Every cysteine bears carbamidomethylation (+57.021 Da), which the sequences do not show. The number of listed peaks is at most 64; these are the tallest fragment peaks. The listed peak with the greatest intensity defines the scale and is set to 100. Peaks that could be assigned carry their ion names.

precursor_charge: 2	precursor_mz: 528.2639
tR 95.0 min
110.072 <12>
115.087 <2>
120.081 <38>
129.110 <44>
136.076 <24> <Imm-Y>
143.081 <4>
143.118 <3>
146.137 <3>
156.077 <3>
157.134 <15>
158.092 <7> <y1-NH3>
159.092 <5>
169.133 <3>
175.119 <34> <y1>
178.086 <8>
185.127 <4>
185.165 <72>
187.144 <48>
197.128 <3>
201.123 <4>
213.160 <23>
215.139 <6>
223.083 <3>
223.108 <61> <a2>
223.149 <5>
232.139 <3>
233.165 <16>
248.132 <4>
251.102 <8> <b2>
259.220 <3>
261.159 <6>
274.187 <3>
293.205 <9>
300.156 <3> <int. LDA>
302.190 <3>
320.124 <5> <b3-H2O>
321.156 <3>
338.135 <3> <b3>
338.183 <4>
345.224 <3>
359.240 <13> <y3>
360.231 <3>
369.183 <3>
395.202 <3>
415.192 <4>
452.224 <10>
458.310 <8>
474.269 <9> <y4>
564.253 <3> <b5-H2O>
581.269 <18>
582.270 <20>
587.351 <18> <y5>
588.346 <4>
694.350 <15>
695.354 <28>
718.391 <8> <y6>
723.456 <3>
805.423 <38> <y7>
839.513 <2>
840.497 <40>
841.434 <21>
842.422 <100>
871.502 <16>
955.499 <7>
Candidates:
  SYSMLDAIR, 99%
Mods: none
Mass error: +1.4 ppm
Share of listed intensity explained: 26%
Taxon: Homo sapiens
Neutral mass: 1054.513 Da
Peptide ends: one end was not made by the enzyme
Order taken from the database: S1-Y2, A7-I8

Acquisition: Derived from Homo sapiens. Postmortem brain regions affected in the limbic stage of Alzheimer's disease (Braak III-IV) were compared with control brains by global proteomics, acetylation stoichiometry and phosphoproteomics. The regions are total hippocampus, CA1, entorhinal cortex and perirhinal cortex. Only 7 runs are deposited here, all from Alzheimer's disease tissue, mostly phosphoproteome runs. Conditions of this sample: material: brain tissue, entorhinal cortex; clinical group: Alzheimer's disease (Braak stage III-IV); extract: NAS-d3 chemical acetylation, unenriched peptides (global proteome and acetylome). Peptides were produced with trypsin as the protease. Acquisition: HCD on Q Exactive HF.